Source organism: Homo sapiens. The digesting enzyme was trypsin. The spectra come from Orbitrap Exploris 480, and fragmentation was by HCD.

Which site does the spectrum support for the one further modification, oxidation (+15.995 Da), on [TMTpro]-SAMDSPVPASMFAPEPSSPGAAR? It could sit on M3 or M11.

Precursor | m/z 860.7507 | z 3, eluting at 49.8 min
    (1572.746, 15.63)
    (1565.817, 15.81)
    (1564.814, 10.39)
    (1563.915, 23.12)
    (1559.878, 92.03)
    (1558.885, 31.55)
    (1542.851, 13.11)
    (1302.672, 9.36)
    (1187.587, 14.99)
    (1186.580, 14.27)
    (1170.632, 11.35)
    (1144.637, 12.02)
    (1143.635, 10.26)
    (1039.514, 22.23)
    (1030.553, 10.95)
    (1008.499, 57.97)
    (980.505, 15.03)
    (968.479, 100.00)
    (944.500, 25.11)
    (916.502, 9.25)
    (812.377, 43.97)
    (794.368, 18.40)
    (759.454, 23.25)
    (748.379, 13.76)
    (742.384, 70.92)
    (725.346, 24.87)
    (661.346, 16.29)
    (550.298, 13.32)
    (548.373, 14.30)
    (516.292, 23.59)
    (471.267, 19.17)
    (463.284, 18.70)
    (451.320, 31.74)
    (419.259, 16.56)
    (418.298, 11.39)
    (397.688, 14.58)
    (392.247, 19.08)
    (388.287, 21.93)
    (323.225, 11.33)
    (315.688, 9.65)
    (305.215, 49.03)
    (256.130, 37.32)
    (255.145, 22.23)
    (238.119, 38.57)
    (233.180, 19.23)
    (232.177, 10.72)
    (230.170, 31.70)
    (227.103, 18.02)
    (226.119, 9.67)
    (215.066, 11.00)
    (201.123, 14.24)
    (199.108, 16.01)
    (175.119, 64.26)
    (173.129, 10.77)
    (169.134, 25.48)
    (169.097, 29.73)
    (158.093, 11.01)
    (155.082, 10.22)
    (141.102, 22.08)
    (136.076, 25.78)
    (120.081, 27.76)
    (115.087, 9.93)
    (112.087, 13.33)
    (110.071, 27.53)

The modified site is M3, giving [TMTpro]-SAM[Oxidation]DSPVPASMFAPEPSSPGAAR. The signal assigned to b5 at 812.377, b7 at 1008.499 and y16 at 1572.746 is compatible with M3 and not with M11.

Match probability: 0.99
Fragment assignments: 112.087 = immonium R-NH3, 120.081 = immonium F, 158.093 = y1-NH3, 175.119 = y1, 226.119 = internal PGA, 238.119 = internal PAS-H2O, 256.130 = internal PAS, 305.215 = intact tag, 392.247 = b1, 463.284 = b2, 471.267 = y5, 661.346 = b4-CH4SO, 725.346 = b4, 742.384 = y8, 748.379 = b5-CH4SO, 794.368 = b5-H2O, 812.377 = b5, 944.500 = b7-CH4SO, 968.479 = y10, 980.505 = a7, 1008.499 = b7, 1039.514 = y11, 1186.580 = y12, 1187.587 = y12 13C, 1572.746 = y16